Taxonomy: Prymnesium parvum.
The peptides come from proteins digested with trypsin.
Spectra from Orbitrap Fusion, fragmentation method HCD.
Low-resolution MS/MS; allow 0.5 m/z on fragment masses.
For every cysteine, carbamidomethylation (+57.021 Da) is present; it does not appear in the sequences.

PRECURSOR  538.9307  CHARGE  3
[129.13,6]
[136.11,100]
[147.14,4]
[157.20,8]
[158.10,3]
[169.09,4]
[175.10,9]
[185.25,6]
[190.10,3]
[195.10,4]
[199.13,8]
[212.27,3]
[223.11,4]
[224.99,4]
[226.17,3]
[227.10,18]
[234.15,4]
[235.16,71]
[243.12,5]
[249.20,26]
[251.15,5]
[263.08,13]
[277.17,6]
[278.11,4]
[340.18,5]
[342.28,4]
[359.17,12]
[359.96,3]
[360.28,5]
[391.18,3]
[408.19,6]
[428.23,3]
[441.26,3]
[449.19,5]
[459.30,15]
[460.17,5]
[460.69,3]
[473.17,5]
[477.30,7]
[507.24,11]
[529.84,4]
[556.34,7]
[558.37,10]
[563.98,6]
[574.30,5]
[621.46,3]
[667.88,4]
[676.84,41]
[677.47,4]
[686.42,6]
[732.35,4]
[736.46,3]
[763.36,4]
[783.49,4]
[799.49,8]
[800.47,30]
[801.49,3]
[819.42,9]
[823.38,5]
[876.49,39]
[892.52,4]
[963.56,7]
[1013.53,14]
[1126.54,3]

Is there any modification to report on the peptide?
No, none.

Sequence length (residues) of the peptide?
Residues: 15.

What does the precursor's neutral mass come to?
1613.770 Da, the result of (m/z minus 1.00728) times 3.

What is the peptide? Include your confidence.
YVPELHGSGTTNPSR
Confidence: 99%

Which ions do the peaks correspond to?
imm. Y	136.11
a2	235.16
y13++	676.84
y9	876.49
y10	1013.53
b2	263.08
y3	359.17
y10++	507.24
y8	819.42
y1	175.10
y1-H2O	157.20
y5-H2O	556.34
y11++	563.98
y5	574.30
y4	473.17
y7	732.35
y11	1126.54

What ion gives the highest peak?
Peak at m/z 136.11, assigned imm. Y: the immonium ion of tyrosine.